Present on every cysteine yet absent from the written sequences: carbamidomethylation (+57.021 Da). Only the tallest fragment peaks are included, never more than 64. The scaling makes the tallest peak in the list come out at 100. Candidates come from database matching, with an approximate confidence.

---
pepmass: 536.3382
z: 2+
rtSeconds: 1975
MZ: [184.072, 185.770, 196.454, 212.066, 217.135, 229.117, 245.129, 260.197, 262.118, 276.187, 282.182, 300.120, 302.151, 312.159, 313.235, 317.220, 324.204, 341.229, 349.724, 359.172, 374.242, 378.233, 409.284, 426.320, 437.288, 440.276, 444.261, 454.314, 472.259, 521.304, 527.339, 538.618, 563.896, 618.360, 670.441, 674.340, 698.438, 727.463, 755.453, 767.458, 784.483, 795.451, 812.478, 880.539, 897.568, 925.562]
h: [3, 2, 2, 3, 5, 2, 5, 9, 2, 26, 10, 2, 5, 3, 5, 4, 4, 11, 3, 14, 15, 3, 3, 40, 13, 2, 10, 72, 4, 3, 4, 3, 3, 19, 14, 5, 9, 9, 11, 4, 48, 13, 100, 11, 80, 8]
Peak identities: b8 (812.48); a9 (897.57); b4 (454.31); a8 (784.48); a4 (426.32); b5²⁺ (276.19); y6 (618.36); y4 (374.24); a6 (670.44); int(PFGG) (359.17); b4-NH3 (437.29); b8-NH3 (795.45); b7 (755.45); b3 (341.23); y2 (260.20); a7 (727.46); b6 (698.44); b9 (925.56); int(PFG) (302.15); int(PF-CO) (217.14); a3 (313.24); int(PF) (245.13); b3-NH3 (324.20); precursor-H2O²⁺ (527.34); y3 (317.22); int(PFGGI) (472.26); y5 (521.30); b6²⁺ (349.72); b7²⁺ (378.23); int(FGG) (262.12)
Best candidate: RALIPFGGIK
Confidence in the match: 50%
Close rivals: RAIIPFGGIK (prob. 50%)
Observed mass: 1070.662 Da

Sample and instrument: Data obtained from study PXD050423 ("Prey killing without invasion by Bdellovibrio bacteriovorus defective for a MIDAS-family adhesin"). Sample details: organism: Escherichia coli prey with Bdellovibrio bacteriovorus predator; strain: B. bacteriovorus HD100 Δbd0875 on E. coli S17-1; material: empty bdelloplasts enriched by Percoll gradient; genotype: predator deletion of bd0875 (MIDAS adhesin). The enzyme used for digestion was trypsin. Precursors were fragmented using HCD; instrument: Q Exactive.